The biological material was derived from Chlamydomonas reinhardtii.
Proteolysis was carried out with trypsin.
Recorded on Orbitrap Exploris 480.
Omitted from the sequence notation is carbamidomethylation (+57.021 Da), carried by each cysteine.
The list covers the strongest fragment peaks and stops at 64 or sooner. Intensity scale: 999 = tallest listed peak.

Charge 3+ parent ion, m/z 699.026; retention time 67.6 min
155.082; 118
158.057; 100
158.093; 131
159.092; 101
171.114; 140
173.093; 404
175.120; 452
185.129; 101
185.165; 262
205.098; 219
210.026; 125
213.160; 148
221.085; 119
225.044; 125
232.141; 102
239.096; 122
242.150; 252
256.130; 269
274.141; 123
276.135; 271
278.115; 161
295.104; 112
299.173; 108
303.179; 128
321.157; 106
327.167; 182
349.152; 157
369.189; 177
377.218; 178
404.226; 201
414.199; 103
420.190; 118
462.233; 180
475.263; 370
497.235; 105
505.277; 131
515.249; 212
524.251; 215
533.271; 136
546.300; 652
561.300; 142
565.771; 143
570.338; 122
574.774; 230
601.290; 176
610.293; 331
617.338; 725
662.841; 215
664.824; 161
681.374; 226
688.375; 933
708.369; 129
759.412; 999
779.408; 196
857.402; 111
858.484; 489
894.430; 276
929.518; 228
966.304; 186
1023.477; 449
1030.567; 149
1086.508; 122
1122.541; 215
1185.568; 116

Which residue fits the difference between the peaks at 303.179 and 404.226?
The gap is 101.047, which matches threonine (T), residue mass 101.048.

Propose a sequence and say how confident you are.
TATASTTTSATATAVAAAAATAGR
Probability: 0.99

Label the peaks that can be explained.
| m/z | ion |
|---|---|
| 155.08 | b2-H2O |
| 158.09 | y1-NH3 |
| 171.11 | int. AV |
| 173.09 | b2 |
| 175.12 | y1 |
| 232.14 | y2 |
| 242.15 | int. AVA |
| 256.13 | b3-H2O |
| 274.14 | b3 |
| 303.18 | y3 |
| 327.17 | b4-H2O |
| 404.23 | y4 |
| 414.20 | b5-H2O |
| 475.26 | y5 |
| 515.25 | b6-H2O |
| 546.30 | y6 |
| 617.34 | y7 |
| 688.38 | y8 |
| 759.41 | y9 |
| 858.48 | y10 |
| 929.52 | y11 |
| 1030.57 | y12 |

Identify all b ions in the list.
b2 and b3.

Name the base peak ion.
m/z 759.412 corresponds to y9, i.e. the last 9 residues (AAAAATAGR), charge 1+.

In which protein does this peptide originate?
Cation-transporting P-type ATPase N-terminal domain-containing protein (CHLRE_04g217954v5, A0A2K3DTK4), residues 1230 to 1253.

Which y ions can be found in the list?
y1, y2, y3, y4, y5, y6, y7, y8, y9, y10, y11 and y12.